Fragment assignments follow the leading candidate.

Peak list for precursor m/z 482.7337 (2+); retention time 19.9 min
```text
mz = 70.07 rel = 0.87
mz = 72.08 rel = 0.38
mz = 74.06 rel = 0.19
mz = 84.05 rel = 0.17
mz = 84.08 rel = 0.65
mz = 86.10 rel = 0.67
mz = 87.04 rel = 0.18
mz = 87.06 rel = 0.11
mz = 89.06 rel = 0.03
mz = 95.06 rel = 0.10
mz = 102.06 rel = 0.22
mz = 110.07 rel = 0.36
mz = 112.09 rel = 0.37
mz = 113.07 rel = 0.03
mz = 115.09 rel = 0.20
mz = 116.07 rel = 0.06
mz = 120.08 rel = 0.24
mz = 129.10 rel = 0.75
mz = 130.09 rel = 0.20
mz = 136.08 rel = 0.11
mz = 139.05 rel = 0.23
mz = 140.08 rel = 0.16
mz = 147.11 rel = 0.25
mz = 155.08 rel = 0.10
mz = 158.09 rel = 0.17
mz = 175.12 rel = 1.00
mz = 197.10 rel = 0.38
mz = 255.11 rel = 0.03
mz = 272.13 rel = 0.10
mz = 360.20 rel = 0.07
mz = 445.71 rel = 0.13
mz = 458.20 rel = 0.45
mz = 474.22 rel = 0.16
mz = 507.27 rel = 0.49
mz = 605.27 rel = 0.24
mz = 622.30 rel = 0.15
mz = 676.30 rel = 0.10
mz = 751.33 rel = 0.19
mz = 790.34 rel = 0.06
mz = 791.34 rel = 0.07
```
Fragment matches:
m/z 84.05: imm. E-18
m/z 87.06: imm. N
m/z 102.06: imm. E
m/z 112.09: imm. R-17
m/z 120.08: imm. F
m/z 158.09: y1-17
m/z 175.12: y1
m/z 197.10: b2-17
m/z 272.13: y2-17
m/z 360.20: y3
m/z 445.71: y7-17(2+)
m/z 458.20: b4
m/z 474.22: precursor-17(2+)
m/z 507.27: y4
m/z 605.27: b5
m/z 622.30: y5
m/z 676.30: b6
m/z 751.33: y6
m/z 790.34: b7
Peptide call: GREDFANR
ID confidence: near certain, 99%
Mods: none; Chemical formula: C39H61N15O14; Theoretical neutral mass: 963.4522 Da; Error: +0.6 ppm; Bond coverage: 6 of 7; Observed mass: 963.453 Da

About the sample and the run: Sample from Leishmania mexicana MHOM/GT/2001/U1103. Experimental condition: run type: fraction series; time: promastigote stage; material: deflagellated cell bodies; extract: detergent-soluble (1% octylglucoside supernatant); fraction: gel slice 3. Protein digestion was performed with trypsin. Data acquired on Q Exactive.